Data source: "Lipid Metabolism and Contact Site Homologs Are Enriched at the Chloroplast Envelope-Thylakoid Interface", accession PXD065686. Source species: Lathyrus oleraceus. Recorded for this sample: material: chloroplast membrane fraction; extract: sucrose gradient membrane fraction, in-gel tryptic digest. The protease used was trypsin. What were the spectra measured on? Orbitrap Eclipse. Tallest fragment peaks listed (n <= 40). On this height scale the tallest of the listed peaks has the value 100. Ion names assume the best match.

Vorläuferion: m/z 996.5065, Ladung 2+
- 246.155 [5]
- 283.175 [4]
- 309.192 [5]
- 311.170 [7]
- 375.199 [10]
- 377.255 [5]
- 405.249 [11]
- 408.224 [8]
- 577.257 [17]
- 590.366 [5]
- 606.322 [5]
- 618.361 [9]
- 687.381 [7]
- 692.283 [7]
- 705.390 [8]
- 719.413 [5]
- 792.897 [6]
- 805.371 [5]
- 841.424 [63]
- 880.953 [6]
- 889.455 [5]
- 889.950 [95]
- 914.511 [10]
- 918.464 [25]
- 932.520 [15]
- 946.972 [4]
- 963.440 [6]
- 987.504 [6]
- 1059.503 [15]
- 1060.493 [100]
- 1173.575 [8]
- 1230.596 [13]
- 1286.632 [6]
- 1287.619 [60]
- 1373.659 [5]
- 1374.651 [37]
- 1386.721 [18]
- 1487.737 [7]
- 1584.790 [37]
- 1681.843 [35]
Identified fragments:
246.155  y2+
283.175  a4+
311.170  b4+
375.199  y3+
405.249  PPPL internal
408.224  b5+
577.257  y5+
590.366  a7+
618.361  b7+
687.381  b8-H2O+
692.283  y6+
705.390  b8+
792.897  y16++
805.371  y7+
841.424  y17++
880.953  y18-H2O++
889.950  y18++
914.511  b11-H2O+
918.464  y19++
932.520  b11+
946.972  y20++
963.440  y9+
987.504  precursor-H2O++
1060.493  y10+
1173.575  y11+
1230.596  y12+
1287.619  y13+
1374.651  y14+
1487.737  y15+
1584.790  y16+
1681.843  y17+
Likeliest peptide: VGGPPPLSGGLPGTLN(deam)SDEAR (almost certain, 99%)
Modified residues: deamidation on N16
Molecular formula: C85H138N24O31
Monoisotopic mass: 1990.9960 Da
Matched intensity: 90%
Bond coverage: 17 of 20
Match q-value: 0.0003
Organism: Pisum sativum
Observed mass: 1990.998 Da